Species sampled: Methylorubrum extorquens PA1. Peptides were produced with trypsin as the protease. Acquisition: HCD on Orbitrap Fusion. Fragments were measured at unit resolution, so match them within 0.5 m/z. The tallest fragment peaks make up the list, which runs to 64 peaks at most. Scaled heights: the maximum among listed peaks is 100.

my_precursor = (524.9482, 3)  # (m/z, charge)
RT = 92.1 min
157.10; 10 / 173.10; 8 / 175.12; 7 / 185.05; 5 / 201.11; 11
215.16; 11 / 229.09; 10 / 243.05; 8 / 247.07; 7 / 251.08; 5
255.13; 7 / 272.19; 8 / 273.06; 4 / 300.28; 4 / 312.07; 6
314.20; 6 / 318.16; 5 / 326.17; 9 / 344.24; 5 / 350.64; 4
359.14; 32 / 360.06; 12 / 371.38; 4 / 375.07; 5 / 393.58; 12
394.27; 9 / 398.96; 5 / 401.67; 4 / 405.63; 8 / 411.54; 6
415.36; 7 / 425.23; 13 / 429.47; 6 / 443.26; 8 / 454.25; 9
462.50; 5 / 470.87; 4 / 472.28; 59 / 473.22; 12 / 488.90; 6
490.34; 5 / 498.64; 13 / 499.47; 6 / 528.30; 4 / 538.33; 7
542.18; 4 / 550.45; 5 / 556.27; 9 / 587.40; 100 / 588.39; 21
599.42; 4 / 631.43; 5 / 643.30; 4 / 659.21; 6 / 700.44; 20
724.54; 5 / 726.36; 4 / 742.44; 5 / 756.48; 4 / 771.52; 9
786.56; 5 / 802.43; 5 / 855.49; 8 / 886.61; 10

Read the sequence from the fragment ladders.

The precursor sits at m/z 524.9482 with charge 3+, so the neutral mass is 1571.823 Da.

y ladder (C-terminus first), start = water + proton (19.018):
y1 175.12: +156.10 = R
y2 272.19: +97.07 = P
y3 359.14: +86.95 = S
y4 472.28: +113.14 = L/I
y5 587.40: +115.12 = D
y6 700.44: +113.04 = L/I
y7 771.52: +71.08 = A
y8 886.61: +115.09 = D
From the final y ion to the whole peptide (MH+): 686.22 = an unresolved gap

Beginning at a proton (1.007), read the b ions from the N-terminus:
b2 243.05: +242.04 = a gap, perhaps E + L/I, or K/Q + N
b3 344.24: +101.19 = T
b4 443.26: +99.02 = V
b5 556.27: +113.01 = L/I
b7 802.43: +246.16 = a gap, perhaps D + M, or F + V, or M(+15.99) + V

Across the two ladders, b 556.27 to the complement of y 886.61: 130.96 = M

Result: <gap 242.04>TVLMDALDLSPR, incomplete where a mass is shown. Leu and Ile weigh the same, so both are written L.

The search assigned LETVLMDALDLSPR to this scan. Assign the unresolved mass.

- LE: calculated 242.127, observed 242.04
Calculated mass 1571.823 Da; observed 1571.823 Da.

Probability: 99%
Peak annotations: {"y5+": 587.40, "y4+": 472.28, "y3+": 359.14, "y5+ isotope": 588.39, "y6+": 700.44, "b4-H2O+": 425.23, "y4+ isotope": 473.22, "a2+": 215.16, "y8+": 886.61, "y1-H2O+": 157.10, "y7+": 771.52, "b3-H2O+": 326.17, "y4-H2O+": 454.25, "b5+": 556.27, "b8-H2O+": 855.49, "y2+": 272.19, "b4+": 443.26, "b2+": 243.05, "y1+": 175.12, "b5-H2O+": 538.33, "b3+": 344.24, "b7+": 802.43}